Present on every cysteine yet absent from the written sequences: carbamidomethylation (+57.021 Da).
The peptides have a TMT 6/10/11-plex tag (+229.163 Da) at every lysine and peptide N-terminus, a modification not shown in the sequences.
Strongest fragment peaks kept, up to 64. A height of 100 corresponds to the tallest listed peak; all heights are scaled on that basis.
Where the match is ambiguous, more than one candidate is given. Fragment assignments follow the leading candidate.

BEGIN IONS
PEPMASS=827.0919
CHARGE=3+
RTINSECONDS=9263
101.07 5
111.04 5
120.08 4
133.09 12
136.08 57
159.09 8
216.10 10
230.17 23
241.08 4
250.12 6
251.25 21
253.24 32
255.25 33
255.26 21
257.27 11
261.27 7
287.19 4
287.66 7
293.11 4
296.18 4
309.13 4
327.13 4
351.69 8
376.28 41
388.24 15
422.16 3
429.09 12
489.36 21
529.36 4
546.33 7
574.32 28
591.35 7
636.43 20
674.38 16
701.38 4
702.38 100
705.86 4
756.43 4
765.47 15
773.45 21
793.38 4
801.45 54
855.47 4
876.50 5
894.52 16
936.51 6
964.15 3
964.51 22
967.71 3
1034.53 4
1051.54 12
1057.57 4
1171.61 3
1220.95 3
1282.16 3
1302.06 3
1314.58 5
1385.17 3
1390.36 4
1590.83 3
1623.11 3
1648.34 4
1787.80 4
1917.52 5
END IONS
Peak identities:
376.28	y1+ +K
489.36	y2+ +L
636.43	y3+ +F
765.47	y4+ +E
894.52	y5+ +E
1057.57	y6+ +Y
287.19	b1+ +G
388.24	b2+ +T
574.32	b3+ +W
702.38	b4+ +Q
801.45	b5+ +V
964.51	b6+ +Y
1051.54	b7+ +S
876.50	y5-H2O+
705.86	y9-H2O++
546.33	a3+
674.38	a4+
773.45	a5+
936.51	a6+
216.10	int SQ
293.11	int YE
422.16	int YEE
101.07	imm Q
120.08	imm F
136.08	imm Y
159.09	imm W
230.17	whole tag
Shortlist: {"GTWQVYSQENYEEFLK": "99%"}
Elemental formula: C109[13C]8H169N23[15N]2O34
Theoretical neutral mass: 2478.2473 Da
Precursor mass error: +2.7 ppm
Explained intensity: 66%
Cleavages seen: 13 of 15
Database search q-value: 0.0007
Taxon: Cyprinodon variegatus

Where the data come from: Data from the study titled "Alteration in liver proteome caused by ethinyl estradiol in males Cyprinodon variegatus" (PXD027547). Sample organism: Cyprinodon variegatus. Sample details: run type: fraction series; material: liver; sex: male; TMT mix: 5 ethinyl estradiol 100 ng/L pools and 5 solvent control (DMSO) pools; time: 7 days exposure. The proteins were cleaved with trypsin. The instrument in this experiment was LTQ Orbitrap Elite.